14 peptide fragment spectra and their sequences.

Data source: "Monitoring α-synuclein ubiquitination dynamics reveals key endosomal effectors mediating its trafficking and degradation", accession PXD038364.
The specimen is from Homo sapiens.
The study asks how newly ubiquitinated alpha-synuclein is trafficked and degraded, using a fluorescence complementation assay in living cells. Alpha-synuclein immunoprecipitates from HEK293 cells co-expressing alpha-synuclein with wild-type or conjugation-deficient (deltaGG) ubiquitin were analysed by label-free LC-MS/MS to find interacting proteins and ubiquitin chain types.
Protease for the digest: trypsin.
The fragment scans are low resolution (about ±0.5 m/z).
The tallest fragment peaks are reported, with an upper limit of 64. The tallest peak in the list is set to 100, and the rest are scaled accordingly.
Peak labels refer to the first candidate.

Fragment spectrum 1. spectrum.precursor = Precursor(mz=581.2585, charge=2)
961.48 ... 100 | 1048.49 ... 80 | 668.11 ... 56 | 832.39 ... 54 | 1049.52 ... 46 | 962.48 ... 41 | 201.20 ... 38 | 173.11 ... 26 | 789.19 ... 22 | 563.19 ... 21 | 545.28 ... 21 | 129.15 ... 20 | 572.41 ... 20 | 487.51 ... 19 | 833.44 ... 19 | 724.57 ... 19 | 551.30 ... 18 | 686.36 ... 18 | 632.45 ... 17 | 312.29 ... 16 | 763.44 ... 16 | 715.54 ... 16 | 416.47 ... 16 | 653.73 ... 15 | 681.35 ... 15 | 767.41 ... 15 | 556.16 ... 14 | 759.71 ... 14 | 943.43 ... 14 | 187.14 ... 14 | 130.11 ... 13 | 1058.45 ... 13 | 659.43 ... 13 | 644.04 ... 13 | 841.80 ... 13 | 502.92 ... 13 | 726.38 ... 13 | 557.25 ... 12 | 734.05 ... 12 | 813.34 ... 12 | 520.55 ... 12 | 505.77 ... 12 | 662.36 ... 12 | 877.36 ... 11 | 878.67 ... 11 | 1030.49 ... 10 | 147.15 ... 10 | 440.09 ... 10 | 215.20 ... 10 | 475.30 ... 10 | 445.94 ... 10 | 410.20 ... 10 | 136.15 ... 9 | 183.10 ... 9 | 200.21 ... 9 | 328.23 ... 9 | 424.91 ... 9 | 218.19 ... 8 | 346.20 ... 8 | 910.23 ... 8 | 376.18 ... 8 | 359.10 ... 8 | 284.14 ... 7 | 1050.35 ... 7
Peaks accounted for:
129.15,y1-H2O
147.15,y1
173.11,a2
183.10,b2-H2O
200.21,y2-H2O
201.20,b2
218.19,y2
312.29,b3-H2O
328.23,y3-H2O
346.20,y3
475.30,y4
572.41,parent-H2O++
832.39,y6
833.44,y6 13C
943.43,y7-H2O
961.48,y7
962.48,y7 13C
1030.49,y8-H2O
1048.49,y8
1049.52,y8 13C
First choice: LSEC[+125.0477]EEQAK
Est. probability: 90%
Protein: Staphylococcal nuclease domain-containing protein 1 (SND1, Q7KZF4)
Position in protein: 149-157

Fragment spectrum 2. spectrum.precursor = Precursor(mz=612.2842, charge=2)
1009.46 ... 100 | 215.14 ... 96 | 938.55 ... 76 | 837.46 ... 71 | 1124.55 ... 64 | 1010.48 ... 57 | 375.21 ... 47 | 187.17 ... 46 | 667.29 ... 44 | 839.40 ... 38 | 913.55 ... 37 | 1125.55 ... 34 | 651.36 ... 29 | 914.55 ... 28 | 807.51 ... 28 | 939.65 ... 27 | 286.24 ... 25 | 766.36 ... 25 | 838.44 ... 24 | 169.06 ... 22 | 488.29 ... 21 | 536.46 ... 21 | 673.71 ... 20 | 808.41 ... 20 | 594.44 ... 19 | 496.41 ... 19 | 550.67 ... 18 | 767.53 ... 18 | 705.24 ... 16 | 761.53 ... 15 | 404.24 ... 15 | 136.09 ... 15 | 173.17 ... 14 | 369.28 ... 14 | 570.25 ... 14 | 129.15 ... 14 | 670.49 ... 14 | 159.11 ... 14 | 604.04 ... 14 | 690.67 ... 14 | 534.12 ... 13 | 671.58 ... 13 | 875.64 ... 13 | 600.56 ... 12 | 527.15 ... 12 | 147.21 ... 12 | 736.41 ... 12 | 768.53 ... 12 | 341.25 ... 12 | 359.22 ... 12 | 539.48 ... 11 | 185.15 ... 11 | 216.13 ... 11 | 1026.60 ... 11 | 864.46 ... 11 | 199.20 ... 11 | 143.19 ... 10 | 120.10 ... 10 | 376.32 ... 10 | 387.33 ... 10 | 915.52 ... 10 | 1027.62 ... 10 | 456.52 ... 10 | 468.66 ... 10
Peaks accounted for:
129.15,y1-H2O
136.09,immonium Y
147.21,y1
187.17,a2
215.14,b2
286.24,b3
359.22,a4
369.28,b4-H2O
375.21,y2
376.32,y2 13C
387.33,b4
488.29,y3
651.36,y4
736.41,b7
766.36,y5
837.46,y6
838.44,y6 13C
938.55,y7
939.65,y7 13C
1009.46,y8
1010.48,y8 13C
1124.55,y9
1125.55,y9 13C
First choice: VDATADYIC[+125.0477]K
Est. probability: 90%
Protein: ATP-citrate synthase (ACLY, P53396)
Position in protein: 221-230

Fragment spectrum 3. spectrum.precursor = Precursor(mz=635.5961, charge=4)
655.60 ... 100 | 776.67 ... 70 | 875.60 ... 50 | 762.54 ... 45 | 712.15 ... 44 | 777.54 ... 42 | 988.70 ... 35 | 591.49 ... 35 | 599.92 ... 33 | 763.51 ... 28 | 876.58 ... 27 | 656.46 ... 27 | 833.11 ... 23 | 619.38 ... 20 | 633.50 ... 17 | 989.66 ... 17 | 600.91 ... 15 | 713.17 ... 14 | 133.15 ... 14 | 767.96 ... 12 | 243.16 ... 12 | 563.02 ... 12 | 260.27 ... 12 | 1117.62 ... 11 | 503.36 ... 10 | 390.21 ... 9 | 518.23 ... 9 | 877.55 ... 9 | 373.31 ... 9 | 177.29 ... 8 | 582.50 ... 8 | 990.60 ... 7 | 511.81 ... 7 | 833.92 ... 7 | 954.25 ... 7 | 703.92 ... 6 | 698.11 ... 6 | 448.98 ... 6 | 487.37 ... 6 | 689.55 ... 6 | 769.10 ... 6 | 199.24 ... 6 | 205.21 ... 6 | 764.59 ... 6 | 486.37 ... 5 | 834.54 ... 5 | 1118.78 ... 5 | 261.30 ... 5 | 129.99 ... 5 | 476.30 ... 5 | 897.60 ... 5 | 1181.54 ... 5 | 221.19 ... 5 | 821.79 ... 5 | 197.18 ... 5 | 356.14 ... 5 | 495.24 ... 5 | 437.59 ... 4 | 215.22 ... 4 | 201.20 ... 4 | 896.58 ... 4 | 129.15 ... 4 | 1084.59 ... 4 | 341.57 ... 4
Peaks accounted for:
129.15,y1-H2O
243.16,y2-NH3
260.27,y2
373.31,y3
448.98,b8++
476.30,b4
486.37,y4
518.23,b13+++
563.02,b9++
591.49,b10++
633.50,y5
655.60,b11++
712.15,b12++
762.54,y6
776.67,b13++
833.11,b14++
875.60,y7
876.58,y7 13C
896.58,b8
954.25,b16++
988.70,y8
989.66,y8 13C
1117.62,y9
1118.78,y9 13C
1181.54,b10
First choice: KPLHYAADC[+125.0477]GQLEILEFLLLK
Est. probability: 90%
Protein: Myotrophin (MTPN, P58546)
Position in protein: 37-57

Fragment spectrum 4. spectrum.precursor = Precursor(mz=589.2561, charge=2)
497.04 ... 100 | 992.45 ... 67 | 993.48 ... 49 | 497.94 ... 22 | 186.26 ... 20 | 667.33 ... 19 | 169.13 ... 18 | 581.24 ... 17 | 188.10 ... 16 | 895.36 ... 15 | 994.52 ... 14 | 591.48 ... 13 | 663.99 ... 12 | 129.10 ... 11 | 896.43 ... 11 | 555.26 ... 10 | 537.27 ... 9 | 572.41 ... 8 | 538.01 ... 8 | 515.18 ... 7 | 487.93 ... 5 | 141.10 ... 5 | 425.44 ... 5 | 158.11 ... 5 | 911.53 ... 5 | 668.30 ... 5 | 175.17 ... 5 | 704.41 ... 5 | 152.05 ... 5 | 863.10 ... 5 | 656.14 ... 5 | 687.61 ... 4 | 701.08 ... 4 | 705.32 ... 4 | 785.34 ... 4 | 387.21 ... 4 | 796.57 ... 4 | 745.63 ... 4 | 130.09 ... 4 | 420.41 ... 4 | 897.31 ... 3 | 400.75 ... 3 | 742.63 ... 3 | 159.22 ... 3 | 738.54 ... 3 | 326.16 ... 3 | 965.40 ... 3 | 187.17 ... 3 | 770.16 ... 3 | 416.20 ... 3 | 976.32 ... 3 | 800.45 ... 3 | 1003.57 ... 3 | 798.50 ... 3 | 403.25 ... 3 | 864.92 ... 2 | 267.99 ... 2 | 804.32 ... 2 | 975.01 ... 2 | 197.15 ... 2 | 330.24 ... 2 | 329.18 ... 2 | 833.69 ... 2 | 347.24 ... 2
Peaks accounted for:
169.13,b2-NH3
175.17,y1
186.26,b2
497.04,y7++
581.24,b5-NH3
667.33,y5
668.30,y5 13C
895.36,y6
896.43,y6 13C
992.45,y7
993.48,y7 13C
1003.57,b8
First choice: GQPC[+125.0477]SQNYR
Est. probability: 90%
Protein: Inorganic pyrophosphatase 2, mitochondrial (PPA2, Q9H2U2)
Position in protein: 41-49

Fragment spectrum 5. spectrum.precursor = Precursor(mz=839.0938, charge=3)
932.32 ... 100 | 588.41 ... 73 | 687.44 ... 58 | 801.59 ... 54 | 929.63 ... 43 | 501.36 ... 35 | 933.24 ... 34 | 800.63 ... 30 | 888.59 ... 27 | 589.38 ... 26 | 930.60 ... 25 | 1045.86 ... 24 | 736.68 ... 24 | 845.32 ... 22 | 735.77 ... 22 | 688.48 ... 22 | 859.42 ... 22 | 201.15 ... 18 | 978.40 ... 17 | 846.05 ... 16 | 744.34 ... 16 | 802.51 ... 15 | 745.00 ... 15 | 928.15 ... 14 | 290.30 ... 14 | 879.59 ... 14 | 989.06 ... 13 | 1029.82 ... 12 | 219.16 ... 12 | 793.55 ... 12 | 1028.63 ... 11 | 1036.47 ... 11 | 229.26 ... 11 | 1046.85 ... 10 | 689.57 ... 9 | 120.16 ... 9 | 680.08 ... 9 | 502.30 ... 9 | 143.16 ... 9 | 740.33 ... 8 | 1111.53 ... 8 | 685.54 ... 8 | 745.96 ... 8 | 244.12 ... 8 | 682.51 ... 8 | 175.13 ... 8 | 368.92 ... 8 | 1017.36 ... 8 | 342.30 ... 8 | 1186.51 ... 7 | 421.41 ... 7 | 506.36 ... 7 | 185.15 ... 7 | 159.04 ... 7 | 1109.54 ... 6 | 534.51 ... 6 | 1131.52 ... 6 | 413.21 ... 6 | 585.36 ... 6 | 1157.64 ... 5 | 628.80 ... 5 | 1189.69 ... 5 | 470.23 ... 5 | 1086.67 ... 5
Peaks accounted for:
120.16,immonium F
143.16,a2
175.13,y1
501.36,y5
502.30,y5 13C
585.36,b5-H2O
588.41,y6
589.38,y6 13C
680.08,b12++
687.44,y7
688.48,y7 13C
740.33,b6
744.34,b13++
800.63,y8
879.59,y17-H2O++
888.59,y17++
929.63,y9
930.60,y9 13C
1028.63,y10
1036.47,b19++
1157.64,y11
1186.51,b10
First choice: AVC[+125.0477]GFHLGYLDGEVELVSGVVAR
Est. probability: 90%
Protein: Synaptic vesicle membrane protein VAT-1 homolog (VAT1, Q99536)
Position in protein: 322-344

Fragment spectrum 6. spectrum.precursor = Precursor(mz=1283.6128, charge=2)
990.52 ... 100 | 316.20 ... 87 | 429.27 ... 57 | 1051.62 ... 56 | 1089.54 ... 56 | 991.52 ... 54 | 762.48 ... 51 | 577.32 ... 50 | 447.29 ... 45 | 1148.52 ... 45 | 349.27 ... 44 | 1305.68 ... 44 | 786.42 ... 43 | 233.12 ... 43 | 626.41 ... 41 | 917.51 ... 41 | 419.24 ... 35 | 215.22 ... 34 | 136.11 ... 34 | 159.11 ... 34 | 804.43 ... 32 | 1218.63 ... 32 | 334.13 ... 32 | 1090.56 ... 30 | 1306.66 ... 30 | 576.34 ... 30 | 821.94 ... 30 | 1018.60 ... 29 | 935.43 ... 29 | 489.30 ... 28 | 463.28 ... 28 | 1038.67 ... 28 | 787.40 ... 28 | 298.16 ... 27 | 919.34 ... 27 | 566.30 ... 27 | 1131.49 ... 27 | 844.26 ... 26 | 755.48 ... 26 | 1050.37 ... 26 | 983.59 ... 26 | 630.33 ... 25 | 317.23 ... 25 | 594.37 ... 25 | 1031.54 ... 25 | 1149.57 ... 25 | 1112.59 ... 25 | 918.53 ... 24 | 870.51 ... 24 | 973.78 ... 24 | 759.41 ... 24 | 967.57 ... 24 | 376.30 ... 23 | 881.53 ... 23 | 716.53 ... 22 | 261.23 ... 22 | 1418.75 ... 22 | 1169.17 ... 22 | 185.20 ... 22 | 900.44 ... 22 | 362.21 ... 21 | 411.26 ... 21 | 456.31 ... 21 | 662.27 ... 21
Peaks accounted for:
215.22,b2-H2O
233.12,b2
316.20,b3-H2O
334.13,b3
349.27,y3
419.24,a4
429.27,b4-H2O
447.29,b4
566.30,a5
576.34,b5-H2O
577.32,y5
594.37,b5
759.41,y13++
762.48,y7
804.43,b6-H2O
917.51,b7-H2O
918.53,b7-H2O 13C
935.43,b7
990.52,y8
991.52,y8 13C
1031.54,b8-H2O
1089.54,y9
1090.56,y9 13C
1131.49,b9-NH3
1148.52,b9
1149.57,b9 13C
1218.63,y10
1305.68,y11
1306.66,y11 13C
1418.75,y12
First choice: MTTLFC[+125.0477]INVLSEVC[+125.0477]GQDITTK
Est. probability: 90%
Protein: Serine/threonine-protein phosphatase 2A 65 kDa regulatory subunit A alpha isoform (PPP2R1A, P30153)
Position in protein: 499-519

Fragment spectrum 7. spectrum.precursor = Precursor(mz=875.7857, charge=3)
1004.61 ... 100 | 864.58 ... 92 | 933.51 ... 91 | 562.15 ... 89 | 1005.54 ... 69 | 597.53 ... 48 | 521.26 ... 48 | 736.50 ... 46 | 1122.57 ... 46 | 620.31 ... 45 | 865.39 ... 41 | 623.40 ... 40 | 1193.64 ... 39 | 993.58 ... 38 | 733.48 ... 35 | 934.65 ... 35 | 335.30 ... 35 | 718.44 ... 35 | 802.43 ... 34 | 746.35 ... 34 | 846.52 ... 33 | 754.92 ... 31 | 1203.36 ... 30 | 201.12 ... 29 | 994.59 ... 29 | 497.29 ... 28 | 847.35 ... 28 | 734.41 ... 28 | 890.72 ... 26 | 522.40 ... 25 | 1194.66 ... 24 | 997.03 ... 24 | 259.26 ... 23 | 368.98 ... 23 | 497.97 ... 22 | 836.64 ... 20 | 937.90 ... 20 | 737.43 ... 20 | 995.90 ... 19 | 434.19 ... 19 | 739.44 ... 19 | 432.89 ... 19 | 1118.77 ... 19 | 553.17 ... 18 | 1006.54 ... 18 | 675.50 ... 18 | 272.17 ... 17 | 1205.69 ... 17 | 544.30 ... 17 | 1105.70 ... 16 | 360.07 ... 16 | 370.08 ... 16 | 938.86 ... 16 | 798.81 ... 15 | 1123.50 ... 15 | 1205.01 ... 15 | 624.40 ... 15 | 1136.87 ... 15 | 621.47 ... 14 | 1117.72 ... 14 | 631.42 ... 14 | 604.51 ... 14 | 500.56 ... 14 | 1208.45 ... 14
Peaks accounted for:
335.30,y3
368.98,b7++
432.89,b8++
434.19,y4
497.29,b9++
521.26,y5
562.15,b10++
597.53,b11++
620.31,y6
621.47,y6 13C
623.40,b6
624.40,b6 13C
718.44,b7-H2O
733.48,y7
736.50,b7
737.43,b7 13C
754.92,b13++
802.43,b14-H2O++
846.52,y8
864.58,b8
865.39,b8 13C
890.72,b16++
933.51,y9
934.65,y9 13C
993.58,b9
994.59,b9 13C
1004.61,y10
1005.54,y10 13C
1117.72,y11
1122.57,b10
1123.50,b10 13C
1193.64,b11
1194.66,b11 13C
First choice: HVVDATLQEEAC[+125.0477]SLASLLVSVTSK
Est. probability: 90%
Protein: Exosome complex component RRP42 (EXOSC7, Q15024)
Position in protein: 210-233

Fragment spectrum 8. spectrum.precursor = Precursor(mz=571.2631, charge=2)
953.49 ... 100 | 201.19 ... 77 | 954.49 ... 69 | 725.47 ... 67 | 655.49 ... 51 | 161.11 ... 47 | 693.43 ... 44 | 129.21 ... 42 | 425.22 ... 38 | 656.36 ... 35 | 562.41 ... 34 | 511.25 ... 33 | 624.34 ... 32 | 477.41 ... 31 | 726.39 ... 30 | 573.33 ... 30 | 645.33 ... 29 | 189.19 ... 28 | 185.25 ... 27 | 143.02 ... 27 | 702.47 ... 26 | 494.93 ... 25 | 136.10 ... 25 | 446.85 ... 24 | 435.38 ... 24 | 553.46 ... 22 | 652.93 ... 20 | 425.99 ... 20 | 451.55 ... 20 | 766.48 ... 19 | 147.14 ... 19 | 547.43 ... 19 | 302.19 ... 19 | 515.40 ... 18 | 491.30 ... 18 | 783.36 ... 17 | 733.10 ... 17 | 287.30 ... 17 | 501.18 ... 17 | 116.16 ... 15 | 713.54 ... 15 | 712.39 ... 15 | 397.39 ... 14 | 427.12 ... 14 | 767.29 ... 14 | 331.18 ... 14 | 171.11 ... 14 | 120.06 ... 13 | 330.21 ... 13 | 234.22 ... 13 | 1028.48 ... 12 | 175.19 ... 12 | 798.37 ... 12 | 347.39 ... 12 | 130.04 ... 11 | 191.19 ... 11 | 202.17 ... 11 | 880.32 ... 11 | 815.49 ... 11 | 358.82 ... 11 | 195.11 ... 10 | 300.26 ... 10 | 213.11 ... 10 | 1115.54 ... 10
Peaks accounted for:
129.21,y1-H2O
136.10,immonium Y
147.14,y1
161.11,a2
171.11,b2-H2O
189.19,b2
234.22,y2
397.39,y3
477.41,y7++
511.25,y4
562.41,parent-H2O++
624.34,y5
725.47,y6
726.39,y6 13C
953.49,y7
954.49,y7 13C
First choice: STC[+125.0477]TINYSK
Est. probability: 90%
Protein: Alpha-aminoadipic semialdehyde dehydrogenase (ALDH7A1, P49419)
Position in protein: 520-528

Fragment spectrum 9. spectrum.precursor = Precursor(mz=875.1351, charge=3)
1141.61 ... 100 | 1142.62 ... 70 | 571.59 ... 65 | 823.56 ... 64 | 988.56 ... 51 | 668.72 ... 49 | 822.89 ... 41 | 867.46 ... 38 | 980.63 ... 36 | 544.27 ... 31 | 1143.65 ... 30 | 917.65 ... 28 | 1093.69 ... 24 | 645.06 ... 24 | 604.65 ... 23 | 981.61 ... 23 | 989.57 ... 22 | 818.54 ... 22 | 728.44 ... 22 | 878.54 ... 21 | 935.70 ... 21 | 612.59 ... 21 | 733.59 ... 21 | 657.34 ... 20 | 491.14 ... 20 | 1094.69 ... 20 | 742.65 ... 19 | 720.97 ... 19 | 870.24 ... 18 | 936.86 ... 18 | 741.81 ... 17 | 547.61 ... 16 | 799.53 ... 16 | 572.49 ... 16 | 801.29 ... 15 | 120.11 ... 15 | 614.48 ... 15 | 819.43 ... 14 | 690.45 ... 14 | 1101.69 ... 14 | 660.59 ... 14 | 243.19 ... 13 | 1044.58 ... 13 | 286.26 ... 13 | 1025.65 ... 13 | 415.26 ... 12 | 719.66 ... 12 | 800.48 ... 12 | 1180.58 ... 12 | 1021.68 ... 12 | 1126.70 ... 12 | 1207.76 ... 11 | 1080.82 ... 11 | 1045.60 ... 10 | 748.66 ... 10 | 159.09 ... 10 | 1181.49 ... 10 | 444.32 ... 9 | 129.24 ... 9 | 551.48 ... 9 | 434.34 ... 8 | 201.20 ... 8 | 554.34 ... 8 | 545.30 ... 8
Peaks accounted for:
120.11,immonium F
201.20,b2
434.34,b8++
491.14,b9++
547.61,b10++
571.59,y9++
604.65,b11++
614.48,b5
645.06,y10++
668.72,b12++
741.81,b13++
799.53,y7-NH3
822.89,y13++
867.46,b8
980.63,b9
981.61,b9 13C
1044.58,y8
1045.60,y8 13C
1093.69,b10
1094.69,b10 13C
1141.61,y9
1142.62,y9 13C
1207.76,b11
First choice: LSQERPGVLLNQFPC[+125.0477]ENLLTVK
Est. probability: 90%
Protein: Tubulin--tyrosine ligase-like protein 12 (TTLL12, Q14166)
Position in protein: 347-368

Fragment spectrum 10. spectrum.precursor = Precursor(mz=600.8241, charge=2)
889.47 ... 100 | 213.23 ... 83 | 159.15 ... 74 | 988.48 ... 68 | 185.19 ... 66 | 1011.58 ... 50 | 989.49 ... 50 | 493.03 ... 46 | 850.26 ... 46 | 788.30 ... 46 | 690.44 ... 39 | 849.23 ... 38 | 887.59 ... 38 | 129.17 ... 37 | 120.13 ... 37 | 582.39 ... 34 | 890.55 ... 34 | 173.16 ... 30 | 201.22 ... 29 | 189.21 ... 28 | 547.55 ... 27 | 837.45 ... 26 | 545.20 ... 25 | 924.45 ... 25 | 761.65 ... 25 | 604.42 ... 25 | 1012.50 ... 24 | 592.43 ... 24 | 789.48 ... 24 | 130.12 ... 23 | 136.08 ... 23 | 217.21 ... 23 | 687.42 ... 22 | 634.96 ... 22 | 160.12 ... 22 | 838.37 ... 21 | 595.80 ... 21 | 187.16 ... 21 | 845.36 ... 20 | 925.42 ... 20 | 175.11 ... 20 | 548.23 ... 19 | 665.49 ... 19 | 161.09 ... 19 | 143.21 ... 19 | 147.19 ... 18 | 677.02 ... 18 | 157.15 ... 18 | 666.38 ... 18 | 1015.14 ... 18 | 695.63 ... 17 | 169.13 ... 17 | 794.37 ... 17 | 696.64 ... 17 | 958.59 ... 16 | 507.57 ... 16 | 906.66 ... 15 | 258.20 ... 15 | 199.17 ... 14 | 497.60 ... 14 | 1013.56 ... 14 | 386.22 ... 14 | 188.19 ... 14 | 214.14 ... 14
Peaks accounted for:
157.15,y1-H2O
175.11,y1
185.19,a2
213.23,b2
687.42,y5
788.30,y6
789.48,y6 13C
889.47,y7
890.55,y7 13C
988.48,y8
989.49,y8 13C
First choice: VLVTTNVC[+125.0477]AR
Est. probability: 90%

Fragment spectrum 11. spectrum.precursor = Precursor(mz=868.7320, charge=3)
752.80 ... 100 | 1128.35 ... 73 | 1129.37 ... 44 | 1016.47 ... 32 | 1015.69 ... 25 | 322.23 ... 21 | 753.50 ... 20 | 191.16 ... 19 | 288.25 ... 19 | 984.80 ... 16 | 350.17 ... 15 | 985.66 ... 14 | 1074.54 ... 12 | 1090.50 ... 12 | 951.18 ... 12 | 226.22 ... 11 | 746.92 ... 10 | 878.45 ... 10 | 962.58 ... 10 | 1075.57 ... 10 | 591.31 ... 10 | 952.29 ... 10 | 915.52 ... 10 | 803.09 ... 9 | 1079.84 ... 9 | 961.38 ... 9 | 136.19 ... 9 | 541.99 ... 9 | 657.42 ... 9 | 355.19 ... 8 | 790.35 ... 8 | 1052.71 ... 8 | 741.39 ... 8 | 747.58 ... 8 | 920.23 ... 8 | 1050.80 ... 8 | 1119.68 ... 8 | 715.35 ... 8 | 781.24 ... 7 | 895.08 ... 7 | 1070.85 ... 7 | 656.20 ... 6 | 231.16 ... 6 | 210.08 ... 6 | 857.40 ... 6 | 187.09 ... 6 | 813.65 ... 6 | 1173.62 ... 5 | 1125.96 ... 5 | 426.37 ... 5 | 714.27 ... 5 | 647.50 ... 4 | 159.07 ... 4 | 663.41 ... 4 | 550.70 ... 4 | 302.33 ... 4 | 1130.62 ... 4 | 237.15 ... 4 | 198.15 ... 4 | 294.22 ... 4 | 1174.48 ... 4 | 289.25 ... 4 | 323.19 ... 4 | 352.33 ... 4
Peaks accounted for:
136.19,immonium Y
159.07,immonium W
288.25,y2
322.23,a2
350.17,b2
715.35,y6-H2O
752.80,y19+++
915.52,y15++
951.18,y16++
961.38,y7 or b8
1015.69,y17++
1074.54,y8
1075.57,y8 13C
1079.84,y18++
1128.35,y19++
1173.62,y9
1174.48,y9 13C
First choice: YWPQEAGEYAVHVLC[+125.0477]NSEDIR
Est. probability: 90%
Protein: Filamin-A (FLNA, P21333)
Position in protein: 635-655

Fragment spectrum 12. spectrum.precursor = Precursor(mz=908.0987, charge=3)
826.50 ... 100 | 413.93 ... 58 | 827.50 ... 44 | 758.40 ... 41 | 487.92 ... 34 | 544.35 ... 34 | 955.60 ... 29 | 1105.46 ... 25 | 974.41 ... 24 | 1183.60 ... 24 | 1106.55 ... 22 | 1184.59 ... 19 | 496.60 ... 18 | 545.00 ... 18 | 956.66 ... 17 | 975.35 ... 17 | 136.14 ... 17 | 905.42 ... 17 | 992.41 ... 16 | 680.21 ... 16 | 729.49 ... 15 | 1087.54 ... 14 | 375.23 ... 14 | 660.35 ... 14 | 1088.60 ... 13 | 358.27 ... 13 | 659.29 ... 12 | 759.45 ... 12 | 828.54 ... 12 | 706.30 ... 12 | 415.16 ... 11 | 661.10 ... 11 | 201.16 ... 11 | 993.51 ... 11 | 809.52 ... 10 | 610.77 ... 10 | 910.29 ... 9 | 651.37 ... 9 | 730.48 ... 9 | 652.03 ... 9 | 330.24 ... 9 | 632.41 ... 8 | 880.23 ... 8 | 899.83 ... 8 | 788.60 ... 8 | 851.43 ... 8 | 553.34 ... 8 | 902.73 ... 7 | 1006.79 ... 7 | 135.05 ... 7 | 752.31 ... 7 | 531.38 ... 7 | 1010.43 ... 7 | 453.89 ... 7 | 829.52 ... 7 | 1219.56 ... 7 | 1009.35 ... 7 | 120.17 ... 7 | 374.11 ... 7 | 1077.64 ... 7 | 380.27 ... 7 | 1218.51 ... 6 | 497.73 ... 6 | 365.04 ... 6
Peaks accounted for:
120.17,immonium F
136.14,immonium Y
330.24,b6++
358.27,y3-NH3
375.23,y3
413.93,y8++
487.92,b9-H2O++
531.38,y5
544.35,b10-H2O++
553.34,b10++
632.41,y6
651.37,b12-H2O++
659.29,b6
660.35,b12++
729.49,y7
730.48,y7 13C
758.40,b7
759.45,b7 13C
809.52,y14++ or y8-NH3
826.50,y8
827.50,y8 13C
905.42,b8
955.60,y9
956.66,y9 13C
974.41,b9-H2O
975.35,b9-H2O 13C
992.41,b9
993.51,b9 13C
1087.54,b10-H2O or b19-H2O++
1105.46,b10
1106.55,b10 13C
1183.60,y10
1184.59,y10 13C
1218.51,b11
First choice: HGGEDYVFSLLTGYC[+125.0477]EPPTGVSLR
Est. probability: 90%
Protein: Cytochrome c1, heme protein, mitochondrial (CYC1, P08574)
Position in protein: 205-228

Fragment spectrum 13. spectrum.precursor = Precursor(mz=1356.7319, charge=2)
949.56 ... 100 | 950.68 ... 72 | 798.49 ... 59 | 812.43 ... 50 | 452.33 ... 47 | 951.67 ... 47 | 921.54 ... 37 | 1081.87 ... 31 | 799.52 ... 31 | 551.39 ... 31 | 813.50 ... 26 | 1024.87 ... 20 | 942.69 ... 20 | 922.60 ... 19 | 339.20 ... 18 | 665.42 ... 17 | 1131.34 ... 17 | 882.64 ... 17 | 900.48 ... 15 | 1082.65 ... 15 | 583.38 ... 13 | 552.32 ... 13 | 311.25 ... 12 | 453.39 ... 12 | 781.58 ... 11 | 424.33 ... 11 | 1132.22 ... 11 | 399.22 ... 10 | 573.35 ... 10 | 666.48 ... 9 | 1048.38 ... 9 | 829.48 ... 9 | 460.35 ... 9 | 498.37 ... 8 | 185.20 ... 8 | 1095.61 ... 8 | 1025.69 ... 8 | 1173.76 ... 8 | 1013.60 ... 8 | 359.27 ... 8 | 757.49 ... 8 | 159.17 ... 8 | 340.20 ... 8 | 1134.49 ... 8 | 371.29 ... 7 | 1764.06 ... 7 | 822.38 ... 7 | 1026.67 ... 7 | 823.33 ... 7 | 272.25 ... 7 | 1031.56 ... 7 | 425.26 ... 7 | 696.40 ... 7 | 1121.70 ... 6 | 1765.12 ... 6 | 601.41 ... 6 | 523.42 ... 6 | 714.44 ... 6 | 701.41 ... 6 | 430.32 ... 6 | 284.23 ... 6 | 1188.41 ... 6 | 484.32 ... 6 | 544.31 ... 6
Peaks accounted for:
272.25,y2
311.25,a4
339.20,b4
359.27,y3
424.33,a5
452.33,b5
453.39,b5 13C
460.35,y4
523.42,a6
551.39,b6
552.32,b6 13C
573.35,y5
665.42,b7
666.48,b7 13C
701.41,y6
781.58,y7-NH3 or y13-H2O++
798.49,y7
799.52,y7 13C
812.43,b8
813.50,b8 13C
882.64,y15++
921.54,a9
949.56,b9
950.68,b9 13C
1024.87,y17++ or y9
1081.87,y18++
1131.34,y19++
1764.06,y15
1765.12,y15 13C
First choice: [-17.0265]-QGGLLVNFHPSILTC[+125.0477]LLPQLTSPR
Est. probability: 90%
Protein: Cullin-associated NEDD8-dissociated protein 1 (CAND1, Q86VP6)
Position in protein: 165-188

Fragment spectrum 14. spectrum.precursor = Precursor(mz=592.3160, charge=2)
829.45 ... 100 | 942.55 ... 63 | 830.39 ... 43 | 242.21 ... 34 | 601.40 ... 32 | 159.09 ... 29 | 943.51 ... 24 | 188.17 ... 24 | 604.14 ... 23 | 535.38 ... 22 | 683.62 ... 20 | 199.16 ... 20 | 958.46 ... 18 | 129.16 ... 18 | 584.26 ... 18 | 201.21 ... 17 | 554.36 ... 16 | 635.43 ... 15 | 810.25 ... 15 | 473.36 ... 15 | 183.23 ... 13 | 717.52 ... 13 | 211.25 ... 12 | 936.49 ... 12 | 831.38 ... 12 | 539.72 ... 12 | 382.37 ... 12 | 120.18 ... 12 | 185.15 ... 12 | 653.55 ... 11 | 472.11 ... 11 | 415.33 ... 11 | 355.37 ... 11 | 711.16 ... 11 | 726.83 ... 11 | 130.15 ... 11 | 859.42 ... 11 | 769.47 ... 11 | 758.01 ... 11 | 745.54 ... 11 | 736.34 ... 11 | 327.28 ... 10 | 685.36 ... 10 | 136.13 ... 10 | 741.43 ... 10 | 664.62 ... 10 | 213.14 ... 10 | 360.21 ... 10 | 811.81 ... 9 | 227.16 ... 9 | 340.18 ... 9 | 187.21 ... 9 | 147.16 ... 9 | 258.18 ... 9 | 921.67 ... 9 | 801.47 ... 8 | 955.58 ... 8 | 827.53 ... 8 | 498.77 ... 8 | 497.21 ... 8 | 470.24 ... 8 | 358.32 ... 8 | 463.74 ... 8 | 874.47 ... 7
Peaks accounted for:
129.16,b2
242.21,b3
327.28,a4
355.37,b4
360.21,y3
415.33,y6++
473.36,y4
601.40,y5
829.45,y6
830.39,y6 13C
942.55,y7
943.51,y7 13C
First choice: AGIIC[+125.0477]QLNAR
Est. probability: 90%
Protein: DNA replication licensing factor MCM4 (MCM4, P33991)
Position in protein: 601-610